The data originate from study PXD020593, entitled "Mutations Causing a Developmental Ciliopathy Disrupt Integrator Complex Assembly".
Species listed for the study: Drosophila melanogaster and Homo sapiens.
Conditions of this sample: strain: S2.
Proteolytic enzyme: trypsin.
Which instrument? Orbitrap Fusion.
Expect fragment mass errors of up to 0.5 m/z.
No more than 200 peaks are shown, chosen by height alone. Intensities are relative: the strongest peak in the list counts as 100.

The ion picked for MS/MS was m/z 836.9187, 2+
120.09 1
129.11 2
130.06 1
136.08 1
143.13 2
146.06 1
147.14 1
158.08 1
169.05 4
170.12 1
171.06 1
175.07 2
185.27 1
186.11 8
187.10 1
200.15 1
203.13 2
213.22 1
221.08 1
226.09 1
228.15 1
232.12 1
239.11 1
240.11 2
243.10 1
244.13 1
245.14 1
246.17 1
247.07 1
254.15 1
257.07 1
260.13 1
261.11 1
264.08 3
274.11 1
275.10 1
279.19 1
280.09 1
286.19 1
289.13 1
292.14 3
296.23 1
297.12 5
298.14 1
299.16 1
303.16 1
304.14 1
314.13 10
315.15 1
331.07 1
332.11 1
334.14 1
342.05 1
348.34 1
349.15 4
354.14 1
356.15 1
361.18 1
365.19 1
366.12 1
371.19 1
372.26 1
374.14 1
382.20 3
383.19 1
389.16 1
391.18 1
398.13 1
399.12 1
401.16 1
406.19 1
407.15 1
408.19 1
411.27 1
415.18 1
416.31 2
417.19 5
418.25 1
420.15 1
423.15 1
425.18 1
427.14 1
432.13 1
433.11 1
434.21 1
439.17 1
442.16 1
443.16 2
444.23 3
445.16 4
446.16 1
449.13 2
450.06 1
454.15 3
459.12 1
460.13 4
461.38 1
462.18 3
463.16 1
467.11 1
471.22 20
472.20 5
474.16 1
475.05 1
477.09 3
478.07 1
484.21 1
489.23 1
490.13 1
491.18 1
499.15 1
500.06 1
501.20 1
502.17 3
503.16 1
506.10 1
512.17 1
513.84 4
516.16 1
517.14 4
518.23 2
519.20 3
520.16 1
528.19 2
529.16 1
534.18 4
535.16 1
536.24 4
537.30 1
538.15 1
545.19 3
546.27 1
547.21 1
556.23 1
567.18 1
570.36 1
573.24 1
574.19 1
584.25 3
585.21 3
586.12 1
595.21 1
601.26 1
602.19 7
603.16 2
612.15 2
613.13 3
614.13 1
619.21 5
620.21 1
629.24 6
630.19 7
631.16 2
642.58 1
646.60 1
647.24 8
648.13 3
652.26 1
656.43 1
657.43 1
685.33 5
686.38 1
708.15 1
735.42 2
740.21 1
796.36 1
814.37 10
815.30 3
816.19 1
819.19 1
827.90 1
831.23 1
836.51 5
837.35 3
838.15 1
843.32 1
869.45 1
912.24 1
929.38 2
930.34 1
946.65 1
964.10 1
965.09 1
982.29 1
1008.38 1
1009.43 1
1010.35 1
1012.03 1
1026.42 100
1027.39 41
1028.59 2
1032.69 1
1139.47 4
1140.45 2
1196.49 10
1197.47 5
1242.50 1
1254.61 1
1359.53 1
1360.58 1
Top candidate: GQQYGIPDETIPAGAR
Estimated confidence: high
Could also be: none
Mods: none | Formula: C72H113N21O25 | Monoisotopic mass: 1671.8216 Da | Matched intensity: 59% | Cleavages seen: 10 of 15 | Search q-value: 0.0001 | Measured neutral mass: 1671.823 Da
Annotation: 175.07 y1 +R, 471.22 y5, 584.25 y6 +I, 685.33 y7 +T, 814.37 y8 +E, 1026.42 y10 +PD, 513.84 y10 2+, 1139.47 y11 +I, 1196.49 y12 +G, 186.11 b2 +GQ, 314.13 b3 +Q, 477.09 b4 +Y, 534.18 b5 +G, 647.24 b6 +I, 454.15 y5-NH3, 169.05 b2-NH3, 297.12 b3-NH3, 460.13 b4-NH3, 517.14 b5-NH3, 629.24 b6-H2O, 630.19 b6-NH3, 449.13 a4, 619.21 a6, 472.20 y5 13C, 478.07 b4 13C, 535.16 b5 13C, 631.16 b6-NH3 13C, 648.13 b6 13C, 686.38 y7 13C, 815.30 y8 13C, 1027.39 y10 13C, 1140.45 y11 13C, 1197.47 y12 13C